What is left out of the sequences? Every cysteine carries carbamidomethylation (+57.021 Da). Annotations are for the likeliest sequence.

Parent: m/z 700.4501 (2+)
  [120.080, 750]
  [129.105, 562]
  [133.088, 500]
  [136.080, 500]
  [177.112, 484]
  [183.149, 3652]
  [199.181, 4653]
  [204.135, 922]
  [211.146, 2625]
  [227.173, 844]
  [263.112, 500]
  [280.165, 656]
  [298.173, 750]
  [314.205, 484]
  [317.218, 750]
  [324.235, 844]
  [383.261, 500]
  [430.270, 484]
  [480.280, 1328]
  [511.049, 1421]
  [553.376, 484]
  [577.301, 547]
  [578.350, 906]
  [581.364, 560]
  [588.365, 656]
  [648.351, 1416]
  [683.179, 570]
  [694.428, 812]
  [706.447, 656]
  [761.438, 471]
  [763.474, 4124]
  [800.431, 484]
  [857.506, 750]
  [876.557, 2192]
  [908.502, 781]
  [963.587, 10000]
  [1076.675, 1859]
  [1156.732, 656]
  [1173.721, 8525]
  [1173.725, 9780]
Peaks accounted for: {"204.135": "y2", "317.218": "y3", "480.280": "y4", "706.447": "y6", "763.474": "y7", "876.557": "y8", "963.587": "y9", "1076.675": "y10", "1173.725": "y11", "227.173": "b2", "430.270": "y8-NH3++", "578.350": "y11-H2O++", "199.181": "a2", "183.149": "internal-LP-CO", "211.146": "internal-LP", "314.205": "internal-LSL", "581.364": "internal-PLSLGL"}
ID: LLPLSLGLLYLGK, very strong, 99%
Modifications: none | Molecular formula: C69H118N14O16 | Calculated mass: 1398.8850 Da | Share of listed intensity explained: 66% | Cleavages seen: 9 of 12 | Order not shown by the fragments: G12-K13

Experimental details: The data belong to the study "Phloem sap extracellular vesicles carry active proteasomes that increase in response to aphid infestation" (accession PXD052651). Taxon: Cucumis melo var. momordica. Sample details: material: phloem sap extracellular vesicles. Cleavage enzyme: trypsin. Instrument | TripleTOF 5600.